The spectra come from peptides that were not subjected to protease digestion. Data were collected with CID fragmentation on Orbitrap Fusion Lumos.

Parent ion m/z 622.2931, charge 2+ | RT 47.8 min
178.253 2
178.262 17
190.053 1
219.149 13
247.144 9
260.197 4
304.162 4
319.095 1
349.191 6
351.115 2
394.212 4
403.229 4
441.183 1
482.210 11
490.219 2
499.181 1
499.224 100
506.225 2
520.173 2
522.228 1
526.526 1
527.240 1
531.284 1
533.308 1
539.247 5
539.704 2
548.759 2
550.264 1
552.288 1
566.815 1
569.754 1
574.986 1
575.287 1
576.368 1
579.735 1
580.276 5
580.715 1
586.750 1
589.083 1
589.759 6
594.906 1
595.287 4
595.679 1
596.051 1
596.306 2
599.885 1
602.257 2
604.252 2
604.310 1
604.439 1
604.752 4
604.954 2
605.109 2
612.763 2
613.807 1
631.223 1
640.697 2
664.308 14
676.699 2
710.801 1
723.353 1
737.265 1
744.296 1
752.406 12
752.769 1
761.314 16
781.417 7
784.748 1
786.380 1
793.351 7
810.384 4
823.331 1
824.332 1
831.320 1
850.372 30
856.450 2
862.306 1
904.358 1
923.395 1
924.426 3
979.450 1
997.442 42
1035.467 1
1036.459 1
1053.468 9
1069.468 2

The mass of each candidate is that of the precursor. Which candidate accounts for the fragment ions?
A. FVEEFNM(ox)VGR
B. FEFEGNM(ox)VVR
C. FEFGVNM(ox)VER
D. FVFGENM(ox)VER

FVFGENM(ox)VER, candidate D.

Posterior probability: 99%
Peaks accounted for:
m/z 219.15: a2
m/z 247.14: b2
m/z 304.16: y2
m/z 394.21: b3
m/z 403.23: y3
m/z 490.22: y8-H2O(2+)
m/z 499.22: y8(2+)
m/z 548.76: y9(2+)
m/z 550.26: y4
m/z 580.28: b5
m/z 664.31: y5
m/z 793.35: y6
m/z 824.33: b7-NH3
m/z 850.37: y7
m/z 923.40: b8-NH3
m/z 997.44: y8
m/z 1069.47: b9